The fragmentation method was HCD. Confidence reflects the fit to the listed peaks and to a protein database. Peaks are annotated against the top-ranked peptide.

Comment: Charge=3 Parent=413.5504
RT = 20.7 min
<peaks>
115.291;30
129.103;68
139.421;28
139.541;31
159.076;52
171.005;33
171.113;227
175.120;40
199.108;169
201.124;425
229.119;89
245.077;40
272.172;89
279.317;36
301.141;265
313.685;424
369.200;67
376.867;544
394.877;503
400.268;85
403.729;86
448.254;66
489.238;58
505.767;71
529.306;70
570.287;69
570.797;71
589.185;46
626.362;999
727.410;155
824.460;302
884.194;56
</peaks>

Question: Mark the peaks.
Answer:
175.120 → y_1
272.172 → y_2
400.268 → y_3
529.306 → y_4
626.362 → y_5
313.685 → y_5++
727.410 → y_6
824.460 → y_7
448.254 → y_8++
505.767 → y_9++
570.287 → y_10++
229.119 → b_2
403.729 → y_7-H2O++
201.124 → a_2
171.113 → int(PT-CO)
199.108 → int(PT)
245.077 → int(ED)

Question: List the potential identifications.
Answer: VEDAPTPEKPR - 0.99

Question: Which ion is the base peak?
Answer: m/z 626.362, ion y_5, the last 5 residues (PEKPR), charge 1+.

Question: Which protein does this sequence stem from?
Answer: SWI/SNF complex subunit SMARCC2 (SMARCC2, Q8TAQ2), residues 225 to 235.